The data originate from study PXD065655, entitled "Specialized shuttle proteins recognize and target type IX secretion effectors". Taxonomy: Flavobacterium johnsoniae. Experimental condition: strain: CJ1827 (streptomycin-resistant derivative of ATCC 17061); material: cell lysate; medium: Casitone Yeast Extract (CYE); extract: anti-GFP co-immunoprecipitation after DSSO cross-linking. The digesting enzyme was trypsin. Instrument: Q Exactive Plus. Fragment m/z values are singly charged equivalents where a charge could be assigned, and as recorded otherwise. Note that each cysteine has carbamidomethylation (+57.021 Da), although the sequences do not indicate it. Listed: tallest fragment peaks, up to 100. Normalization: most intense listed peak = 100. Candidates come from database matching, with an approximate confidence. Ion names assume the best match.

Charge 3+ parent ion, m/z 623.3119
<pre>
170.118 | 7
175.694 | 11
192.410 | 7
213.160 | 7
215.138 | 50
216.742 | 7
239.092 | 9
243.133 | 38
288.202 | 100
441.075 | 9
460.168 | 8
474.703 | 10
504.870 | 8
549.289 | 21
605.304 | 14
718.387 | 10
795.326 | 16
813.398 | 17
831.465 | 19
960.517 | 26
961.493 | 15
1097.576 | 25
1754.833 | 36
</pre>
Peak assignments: 215.138 a2; 243.133 b2; 288.202 y2; 549.289 y9++; 605.304 y5; 718.387 y6; 813.398 y14++; 831.465 y7; 960.517 y8; 1097.576 y9; 1754.833 y15
Plausible peptides:
1. IEADDNLHEIIAMDLR, probability 0.99
Elemental formula: C79H130N22O28S; Calculated monoisotopic mass: 1866.9146 Da; Mass error: -0.4 ppm; Protein match: Putative auto-transporter adhesin, head GIN domain (SAMN05444388_103180, A0A1M5KRB3); Location: 77-92; Taxon: Flavobacterium johnsoniae; Observed mass: 1866.914 Da; Order taken from the database: A3-L7, A12-D14, L15-R16